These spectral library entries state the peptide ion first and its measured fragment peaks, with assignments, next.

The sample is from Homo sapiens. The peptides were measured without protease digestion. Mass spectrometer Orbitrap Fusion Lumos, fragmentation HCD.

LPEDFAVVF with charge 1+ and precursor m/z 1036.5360
110.071=2
120.080=6 [Imm-F]
129.102=3
171.075=2
178.214=3
183.149=8 [a2]
199.107=5
199.144=3
211.144=8 [b2]
219.112=7
227.102=24
237.196=3
263.102=6
270.145=3
318.181=11
322.175=4
334.139=23
340.186=10 [b3]
342.129=100
359.155=7
374.134=5
392.145=5
413.166=3
417.249=3 [y4-18]
431.265=3
433.208=11
437.203=3 [b4-18]
445.171=7
447.222=3
455.213=29 [b4]
461.202=26
463.183=6
481.228=5
489.198=33
491.177=4
494.226=2
509.261=5
514.230=4
532.239=20
542.223=8
546.290=3
556.277=3
560.235=91
560.284=3
574.287=28 [a5]
584.272=5 [b5-18]
602.282=19 [b5]
613.297=3
627.315=5
628.296=6
631.308=17
641.293=6
645.324=36 [a6]
655.308=8 [b6-18]
656.331=9
659.303=56
673.318=37 [b6]
727.366=14
730.372=3
744.391=24 [a7]
754.377=5 [b7-18]
758.373=6
772.386=13 [b7]
843.464=3
Confidence: 0.98

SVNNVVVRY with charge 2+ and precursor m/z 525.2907
110.071=5
120.081=6
123.117=3
127.087=3
129.102=12
132.102=5
136.076=6 [Imm-Y]
159.113=73 [a2]
171.076=5
182.081=3 [y1]
184.072=3
184.170=3
186.124=3
187.108=21 [b2]
202.108=5
212.067=4
226.118=5
229.093=14 [int(NN)]
243.134=3
283.140=4 [b3-18]
301.150=7 [b3]
311.135=3
312.715=15
325.722=3
328.161=10 [int(VNN)]
334.728=8
338.182=16 [y2]
341.243=3
370.172=5
373.256=4
375.767=4
397.183=3 [b4-18]
398.167=7 [b4-17]
415.190=7 [b4]
424.957=5
427.230=4 [int(VNNV)]
437.251=25 [y3]
452.214=4
454.304=5
469.242=6
476.317=4
480.207=3
485.287=3
491.991=8
492.325=4
497.234=8 [b5-17]
507.220=4
514.263=9 [b5]
536.319=91 [y4]
541.347=3
585.376=5
635.388=33 [y5]
682.401=3
732.407=3 [y6-17]
749.431=32 [y6]
759.415=3
788.357=4
824.527=5
846.447=18 [y7-17]
863.474=100 [y7]
868.561=6
874.446=4
917.398=6
973.511=9
Confidence: 0.99